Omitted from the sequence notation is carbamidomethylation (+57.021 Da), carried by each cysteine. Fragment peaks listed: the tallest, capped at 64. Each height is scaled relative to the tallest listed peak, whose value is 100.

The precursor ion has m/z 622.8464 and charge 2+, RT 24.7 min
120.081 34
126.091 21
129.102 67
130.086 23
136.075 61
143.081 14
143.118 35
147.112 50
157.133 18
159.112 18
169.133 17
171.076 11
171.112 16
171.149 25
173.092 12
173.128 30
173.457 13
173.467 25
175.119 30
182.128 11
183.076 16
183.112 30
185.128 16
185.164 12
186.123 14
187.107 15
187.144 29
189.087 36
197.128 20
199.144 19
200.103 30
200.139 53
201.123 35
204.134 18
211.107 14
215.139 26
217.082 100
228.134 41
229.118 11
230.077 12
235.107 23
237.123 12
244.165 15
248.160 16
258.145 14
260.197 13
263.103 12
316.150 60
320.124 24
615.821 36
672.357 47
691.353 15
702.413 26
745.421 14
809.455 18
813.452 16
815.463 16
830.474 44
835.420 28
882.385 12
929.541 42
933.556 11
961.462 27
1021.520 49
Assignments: 147.112: y1+ +K, 248.160: y2+ +T, 702.413: y6+, 830.474: y7+ +Q, 929.541: y8+ +V, 217.082: b2+ +SE, 316.150: b3+ +V, 129.102: y1-H2O+, 130.086: y1-NH3+, 813.452: y7-NH3+, 189.087: a2+
Possible identities:
#1 SEVVQVQNITK | 99%
PTMs: none
Molecular formula: C53H93N15O19
Intensity explained: 29%
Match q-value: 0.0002
Residues the ladder does not order: S1-E2, V6-I9

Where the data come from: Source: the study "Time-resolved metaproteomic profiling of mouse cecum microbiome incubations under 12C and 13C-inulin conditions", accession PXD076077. Protease for the digest: trypsin. Instrument used: Orbitrap Fusion. Fragmentation used: HCD.